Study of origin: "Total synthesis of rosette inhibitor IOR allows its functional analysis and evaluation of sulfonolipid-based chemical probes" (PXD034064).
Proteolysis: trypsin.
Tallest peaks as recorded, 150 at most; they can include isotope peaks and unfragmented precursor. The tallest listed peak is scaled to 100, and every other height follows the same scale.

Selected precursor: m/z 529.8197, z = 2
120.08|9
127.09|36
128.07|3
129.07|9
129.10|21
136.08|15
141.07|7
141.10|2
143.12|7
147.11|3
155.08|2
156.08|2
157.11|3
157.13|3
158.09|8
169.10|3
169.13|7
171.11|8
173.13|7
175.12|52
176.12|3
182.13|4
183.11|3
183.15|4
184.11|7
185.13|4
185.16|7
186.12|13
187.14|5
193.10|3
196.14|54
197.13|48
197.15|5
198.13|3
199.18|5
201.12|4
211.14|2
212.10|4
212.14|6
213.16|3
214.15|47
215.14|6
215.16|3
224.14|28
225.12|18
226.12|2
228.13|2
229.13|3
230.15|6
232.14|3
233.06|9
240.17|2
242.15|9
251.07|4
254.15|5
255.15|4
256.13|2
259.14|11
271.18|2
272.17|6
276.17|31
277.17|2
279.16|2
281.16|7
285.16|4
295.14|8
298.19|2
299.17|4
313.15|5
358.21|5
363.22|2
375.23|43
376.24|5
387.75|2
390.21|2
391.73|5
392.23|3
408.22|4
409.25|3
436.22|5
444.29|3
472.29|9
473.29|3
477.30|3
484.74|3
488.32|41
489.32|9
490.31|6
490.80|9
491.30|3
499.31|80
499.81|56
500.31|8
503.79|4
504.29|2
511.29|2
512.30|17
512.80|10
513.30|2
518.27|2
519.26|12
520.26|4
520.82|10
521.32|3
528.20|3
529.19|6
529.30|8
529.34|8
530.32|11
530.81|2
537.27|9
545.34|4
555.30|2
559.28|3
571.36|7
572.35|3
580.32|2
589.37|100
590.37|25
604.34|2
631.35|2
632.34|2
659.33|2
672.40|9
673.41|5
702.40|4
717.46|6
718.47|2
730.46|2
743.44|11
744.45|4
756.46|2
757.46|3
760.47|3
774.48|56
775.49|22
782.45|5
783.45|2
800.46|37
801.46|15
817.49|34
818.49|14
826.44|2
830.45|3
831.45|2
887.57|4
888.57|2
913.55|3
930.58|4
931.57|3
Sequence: QLGK(+43.01)TLVTR
Certainty: probable
Other possibilities: none close
Modifications: carbamylation on K4 | Monoisotopic mass: 1057.6244 Da | Precursor mass error: +0.4 ppm | Backbone bonds with an ion: 8 of 8 | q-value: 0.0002 | From protein: Small ribosomal subunit protein eS1 (PTSG_09619, F2ULI5) | Location: 42-50 | Neutral mass: 1057.625 Da
Explained peaks: {"143.12": "int LG-CO", "157.11": "y(1)-H2O", "158.09": "y(1)-NH3", "171.11": "int LG", "173.13": "int VT-CO", "175.12": "y(1)", "176.12": "y(1) isotope", "183.11": "int VT-H2O", "185.16": "int LV-CO", "187.14": "int TL-CO", "197.13": "int TL-H2O", "198.13": "int TL-H2O isotope", "201.12": "int VT", "213.16": "int LV", "214.15": "a(2)", "215.14": "int TL", "215.16": "a(2) isotope", "224.14": "b(2)-H2O", "225.12": "b(2)-NH3", "229.13": "int GK(+43.01)", "242.15": "b(2)", "259.14": "y(2)-NH3", "271.18": "a(3)", "276.17": "y(2)", "277.17": "y(2) isotope", "281.16": "b(3)-H2O", "299.17": "b(3)", "358.21": "y(3)-NH3", "375.23": "y(3)", "376.24": "y(3) isotope", "488.32": "y(4)", "489.32": "y(4) isotope", "520.82": "precursor-H2O++", "521.32": "precursor-H2O++ isotope", "571.36": "y(5)-H2O", "589.37": "y(5)", "590.37": "y(5) isotope", "743.44": "y(6)-NH3", "744.45": "y(6)-NH3 isotope", "760.47": "y(6)", "800.46": "y(7)-NH3", "801.46": "y(7)-NH3 isotope", "817.49": "y(7)", "818.49": "y(7) isotope", "913.55": "y(8)-NH3", "930.58": "y(8)", "931.57": "y(8) isotope"}